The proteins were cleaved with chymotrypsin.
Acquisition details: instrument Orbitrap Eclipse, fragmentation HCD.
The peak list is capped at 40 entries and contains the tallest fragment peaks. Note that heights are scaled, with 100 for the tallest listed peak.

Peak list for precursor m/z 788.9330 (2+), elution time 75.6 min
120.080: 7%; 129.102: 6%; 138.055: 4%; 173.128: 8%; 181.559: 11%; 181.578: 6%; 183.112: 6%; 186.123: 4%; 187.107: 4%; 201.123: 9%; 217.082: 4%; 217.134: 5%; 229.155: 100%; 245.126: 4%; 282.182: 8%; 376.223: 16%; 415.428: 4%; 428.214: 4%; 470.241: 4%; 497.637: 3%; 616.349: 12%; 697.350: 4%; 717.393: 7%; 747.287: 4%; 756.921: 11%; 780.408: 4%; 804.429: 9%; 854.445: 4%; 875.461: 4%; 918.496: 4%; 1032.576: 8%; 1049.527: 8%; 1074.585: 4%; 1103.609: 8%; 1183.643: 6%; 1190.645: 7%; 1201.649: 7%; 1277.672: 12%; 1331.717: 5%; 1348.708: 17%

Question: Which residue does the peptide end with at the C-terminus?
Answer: Leucine or isoleucine (L/I)

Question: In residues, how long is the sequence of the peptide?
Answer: The peptide has 16 residues.

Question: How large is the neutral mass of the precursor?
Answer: Neutral mass = 2 × (m/z − 1.00728) = 1575.851 Da.

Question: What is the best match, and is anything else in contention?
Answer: VTVSSASTKGPSVFPL 99%

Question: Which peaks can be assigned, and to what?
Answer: {"120.080": "imm(F)", "173.128": "a2", "183.112": "b2-H2O", "186.123": "int(KG)", "187.107": "int(VS)", "201.123": "b2", "229.155": "y2", "282.182": "b3-H2O", "376.223": "y3", "918.496": "b10", "1032.576": "y10", "1103.609": "y11", "1183.643": "b13-H2O", "1190.645": "y12", "1201.649": "b13", "1277.672": "y13", "1348.708": "b14"}